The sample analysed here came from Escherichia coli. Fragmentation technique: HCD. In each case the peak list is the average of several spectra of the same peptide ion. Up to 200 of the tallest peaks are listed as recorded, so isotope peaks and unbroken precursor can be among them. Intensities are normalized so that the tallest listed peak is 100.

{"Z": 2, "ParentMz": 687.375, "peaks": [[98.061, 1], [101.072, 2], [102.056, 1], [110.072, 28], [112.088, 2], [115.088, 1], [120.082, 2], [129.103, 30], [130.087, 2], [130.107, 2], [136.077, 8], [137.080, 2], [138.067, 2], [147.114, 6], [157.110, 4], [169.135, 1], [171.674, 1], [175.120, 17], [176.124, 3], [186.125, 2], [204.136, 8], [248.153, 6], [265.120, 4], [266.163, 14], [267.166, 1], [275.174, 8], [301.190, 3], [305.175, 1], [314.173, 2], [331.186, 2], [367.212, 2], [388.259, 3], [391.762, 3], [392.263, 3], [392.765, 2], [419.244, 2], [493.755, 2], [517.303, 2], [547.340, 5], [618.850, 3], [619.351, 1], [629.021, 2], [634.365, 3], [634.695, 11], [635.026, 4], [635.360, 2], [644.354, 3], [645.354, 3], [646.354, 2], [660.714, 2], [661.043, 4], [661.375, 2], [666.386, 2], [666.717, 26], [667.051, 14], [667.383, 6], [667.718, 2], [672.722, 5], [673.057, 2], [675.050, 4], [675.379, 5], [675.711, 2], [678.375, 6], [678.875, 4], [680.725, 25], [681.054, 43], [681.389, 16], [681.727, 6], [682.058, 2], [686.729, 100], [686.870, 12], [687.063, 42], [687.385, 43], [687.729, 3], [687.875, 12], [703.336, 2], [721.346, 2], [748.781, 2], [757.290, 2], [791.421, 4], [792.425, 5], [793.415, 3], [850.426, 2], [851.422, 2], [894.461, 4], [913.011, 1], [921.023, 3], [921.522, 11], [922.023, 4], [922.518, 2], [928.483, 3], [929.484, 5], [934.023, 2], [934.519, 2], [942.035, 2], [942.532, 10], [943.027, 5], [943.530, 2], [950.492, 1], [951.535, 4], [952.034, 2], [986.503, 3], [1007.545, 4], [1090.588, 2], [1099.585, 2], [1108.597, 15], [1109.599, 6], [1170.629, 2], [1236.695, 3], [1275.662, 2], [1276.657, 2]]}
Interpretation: HKTITFEEIAGK
Confidence in the match: near certain, 99%
Calculated monoisotopic mass: 1372.7351 Da; Organism: Escherichia coli
Interpreted peaks: 102.06 = immonium E | 110.07 = immonium H | 120.08 = immonium F | 129.10 = y1-H2O | 130.09 = y1-NH3 | 130.11 = y1-H2O M+1 | 147.11 = y1 | 186.13 = y2-H2O | 204.14 = y2 | 248.15 = b2-H2O | 266.16 = b2 | 267.17 = b2 M+1 | 275.17 = y3 | 314.17 = int(EIA) | 367.21 = b3 | 388.26 = y4 | 493.76 = b8++ | 517.30 = y5 | 618.85 = y11++ | 619.35 = y11++ M+1 | 678.38 = parent-H2O++ | 678.88 = parent-H2O++ M+1 | 687.39 = parent++ | 687.88 = parent++ M+1 | 793.42 = y7 | 894.46 = y8 | 986.50 = b8 | 1007.55 = y9 | 1090.59 = y10-H2O | 1099.59 = b9 | 1108.60 = y10 | 1109.60 = y10 M+1 | 1170.63 = b10 | 1236.70 = y11